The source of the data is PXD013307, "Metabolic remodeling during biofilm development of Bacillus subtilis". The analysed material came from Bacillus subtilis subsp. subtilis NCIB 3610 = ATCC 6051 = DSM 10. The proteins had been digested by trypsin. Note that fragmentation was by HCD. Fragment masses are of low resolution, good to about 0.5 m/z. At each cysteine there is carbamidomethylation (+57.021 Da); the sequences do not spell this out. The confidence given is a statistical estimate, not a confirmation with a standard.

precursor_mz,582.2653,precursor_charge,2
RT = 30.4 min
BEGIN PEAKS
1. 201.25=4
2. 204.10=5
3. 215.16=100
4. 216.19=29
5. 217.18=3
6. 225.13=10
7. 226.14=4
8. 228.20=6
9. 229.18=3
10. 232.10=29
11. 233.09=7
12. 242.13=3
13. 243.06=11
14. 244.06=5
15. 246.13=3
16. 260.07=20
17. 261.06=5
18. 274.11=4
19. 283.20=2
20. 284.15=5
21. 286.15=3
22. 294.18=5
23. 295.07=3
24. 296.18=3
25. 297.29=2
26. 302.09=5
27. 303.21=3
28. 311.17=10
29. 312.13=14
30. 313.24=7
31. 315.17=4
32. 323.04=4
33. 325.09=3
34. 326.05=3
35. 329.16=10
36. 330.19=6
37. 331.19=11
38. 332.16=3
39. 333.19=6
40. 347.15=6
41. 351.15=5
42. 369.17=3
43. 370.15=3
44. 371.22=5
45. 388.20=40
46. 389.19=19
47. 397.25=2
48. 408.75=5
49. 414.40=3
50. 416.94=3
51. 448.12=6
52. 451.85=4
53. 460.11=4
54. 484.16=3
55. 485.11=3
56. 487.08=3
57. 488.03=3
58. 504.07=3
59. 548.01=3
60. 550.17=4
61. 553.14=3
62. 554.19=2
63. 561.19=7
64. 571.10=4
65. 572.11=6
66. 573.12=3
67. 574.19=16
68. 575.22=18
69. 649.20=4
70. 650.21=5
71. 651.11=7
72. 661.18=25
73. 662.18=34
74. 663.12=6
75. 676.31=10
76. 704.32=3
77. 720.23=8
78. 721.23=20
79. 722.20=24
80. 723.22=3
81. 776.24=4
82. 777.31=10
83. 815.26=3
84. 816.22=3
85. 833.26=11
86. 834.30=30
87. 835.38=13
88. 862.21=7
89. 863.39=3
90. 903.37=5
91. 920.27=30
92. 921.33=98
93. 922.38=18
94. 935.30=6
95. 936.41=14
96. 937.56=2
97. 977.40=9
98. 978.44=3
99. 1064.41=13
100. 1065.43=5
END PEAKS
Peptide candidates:
#1 VSDWDLDEGK (fairly high, 90%)
Modifications: none
Molecular formula: C50H74N12O20
Theoretical neutral mass: 1162.5142 Da
Precursor mass error: +1.6 ppm
Matched intensity: 10%
Bond coverage: 8 of 9
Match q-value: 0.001
Protein match: Putative efflux system component YhbJ (yhbJ, O31593)
Location: 68-77
Measured neutral mass: 1162.516 Da
Order not shown by the fragments: G9-K10
Matched peaks: 575.22: a(5), 1064.41: y(9), 676.31: y(6), 977.40: y(8), 561.19: y(5), 333.19: y(3), 448.12: y(4), 302.09: b(3), 204.10: y(2), 1065.43: y(9) isotope, 284.15: b(3)-H2O, 315.17: y(3)-H2O, 274.11: a(3), 978.44: y(8) isotope